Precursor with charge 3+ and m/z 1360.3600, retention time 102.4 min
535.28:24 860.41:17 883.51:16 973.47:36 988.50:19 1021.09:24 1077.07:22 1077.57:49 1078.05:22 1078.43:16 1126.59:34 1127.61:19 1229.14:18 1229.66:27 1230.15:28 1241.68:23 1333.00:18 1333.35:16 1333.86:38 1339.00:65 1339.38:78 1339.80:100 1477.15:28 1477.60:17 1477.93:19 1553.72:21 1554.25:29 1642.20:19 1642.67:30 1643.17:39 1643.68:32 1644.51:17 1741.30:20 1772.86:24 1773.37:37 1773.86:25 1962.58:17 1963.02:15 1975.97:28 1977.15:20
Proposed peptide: [+304.2071]-DDNPNLPPLVRPEVDVM[+15.9949]C[+57.0215]TAFHDNEATFLK[+304.2071] 0.60; else other 0.40
Identified fragments: 535.28 (b2); 860.41 (b5); 883.51 (y5); 973.47 (b6); 988.50 (b15++); 1126.59 (y7); 1127.61 (y7 isotope); 1241.68 (y8); 1477.15 (b23++); 1554.25 (y24++); 1773.37 (y28++); 1975.97 (b15); 1977.15 (b15 isotope)

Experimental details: Sample species: Macaca mulatta. Experimental condition: run type: fraction series; material: seminal fluid; mixed conditions: pre-THC, moderate THC, heavy THC and post-discontinuation samples plus pooled reference. Proteolytic enzyme: trypsin. Mass spectrometer: Orbitrap Fusion. The fragment scans are low resolution (about ±0.5 m/z).